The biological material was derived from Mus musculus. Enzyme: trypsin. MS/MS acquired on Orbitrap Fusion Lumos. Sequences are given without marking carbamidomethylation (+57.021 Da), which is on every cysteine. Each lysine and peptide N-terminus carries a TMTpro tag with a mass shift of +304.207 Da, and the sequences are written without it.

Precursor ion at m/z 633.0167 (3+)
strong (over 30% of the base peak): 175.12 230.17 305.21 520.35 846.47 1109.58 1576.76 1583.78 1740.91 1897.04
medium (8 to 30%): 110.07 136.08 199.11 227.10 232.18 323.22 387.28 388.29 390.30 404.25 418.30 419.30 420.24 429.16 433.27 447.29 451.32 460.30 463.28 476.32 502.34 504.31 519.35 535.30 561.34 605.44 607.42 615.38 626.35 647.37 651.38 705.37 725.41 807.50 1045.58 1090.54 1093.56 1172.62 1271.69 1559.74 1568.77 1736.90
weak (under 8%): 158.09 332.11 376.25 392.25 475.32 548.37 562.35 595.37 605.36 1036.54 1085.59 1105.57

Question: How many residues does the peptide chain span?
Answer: Its length is 11 residues.

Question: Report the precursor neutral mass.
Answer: That works out to 1896.028 Da: (m/z − 1.00728) × 3.

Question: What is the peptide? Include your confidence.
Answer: SAYVSYDAEKR 99%

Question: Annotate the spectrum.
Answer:
175.12	y1
607.42	y2
807.50	y4
404.25	y4 2+
1085.59	y6
1172.62	y7
1271.69	y8
392.25	b1
463.28	b2
626.35	b3
725.41	b4
1090.54	b7
158.09	y1-NH3
136.08	Y immonium
305.21	intact tag

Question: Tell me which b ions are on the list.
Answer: b1, b2, b3, b4 and b7.

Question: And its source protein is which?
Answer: Transmembrane protein 106B (Tmem106b, Q80X71), residues 131 to 141.

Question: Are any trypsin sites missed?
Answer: The chain stayed uncut after K10, which makes 1.

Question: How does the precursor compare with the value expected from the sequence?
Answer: Expected m/z 633.0152; deviation +2.3 ppm.